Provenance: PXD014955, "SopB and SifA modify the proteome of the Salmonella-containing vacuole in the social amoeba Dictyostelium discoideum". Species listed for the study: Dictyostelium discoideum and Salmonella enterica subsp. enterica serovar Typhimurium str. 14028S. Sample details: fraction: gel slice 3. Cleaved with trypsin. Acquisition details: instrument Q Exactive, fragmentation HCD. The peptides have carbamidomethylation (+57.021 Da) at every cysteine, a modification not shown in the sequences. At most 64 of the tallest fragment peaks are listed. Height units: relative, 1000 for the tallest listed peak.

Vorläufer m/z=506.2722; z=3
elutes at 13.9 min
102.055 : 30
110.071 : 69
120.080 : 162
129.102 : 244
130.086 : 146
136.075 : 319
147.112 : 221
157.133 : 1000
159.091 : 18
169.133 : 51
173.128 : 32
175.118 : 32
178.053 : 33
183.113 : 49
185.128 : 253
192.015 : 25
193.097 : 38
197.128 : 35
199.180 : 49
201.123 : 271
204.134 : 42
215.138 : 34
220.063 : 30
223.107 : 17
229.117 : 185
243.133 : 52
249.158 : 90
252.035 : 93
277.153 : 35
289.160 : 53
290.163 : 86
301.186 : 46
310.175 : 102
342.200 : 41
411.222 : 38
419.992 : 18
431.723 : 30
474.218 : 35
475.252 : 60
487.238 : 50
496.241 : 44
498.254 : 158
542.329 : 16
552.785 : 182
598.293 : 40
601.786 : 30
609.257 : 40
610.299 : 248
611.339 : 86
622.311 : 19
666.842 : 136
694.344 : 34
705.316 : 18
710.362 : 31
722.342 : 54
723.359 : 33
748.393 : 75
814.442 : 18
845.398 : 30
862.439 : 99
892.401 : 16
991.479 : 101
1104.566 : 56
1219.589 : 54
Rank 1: AIIDLENHLSTYK - 99%
Modifications: none
Chemical formula: C68H109N17O22
Bonds covered: 11 of 12
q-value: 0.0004
From protein: Multifunctional protein pyr1-3 (pyr1-3, P20054)
Position in protein: 855-867
Organism: Dictyostelium discoideum
Neutral mass: 1515.795 Da
Fragment ions: 102.055 immonium E, 110.071 immonium H, 129.102 y(1)-H2O+, 130.086 y(1)-NH3+, 136.075 immonium Y, 147.112 y(1)+, 157.133 a(2)+, 173.128 internal LS-CO, 183.113 internal LS-H2O, 185.128 b(2)+, 201.123 internal LS, 215.138 internal LE-CO, 229.117 internal ID, 243.133 internal LE, 310.175 y(2)+, 342.200 internal IID, 411.222 y(3)+, 431.723 y(7)++, 487.238 y(8)-H2O++, 496.241 y(8)++, 498.254 y(4)+, 552.785 y(9)++, 601.786 y(10)-NH3++, 610.299 y(10)++, 611.339 y(5)+, 666.842 y(11)++, 748.393 y(6)+, 862.439 y(7)+, 991.479 y(8)+, 1104.566 y(9)+, 1219.589 y(10)+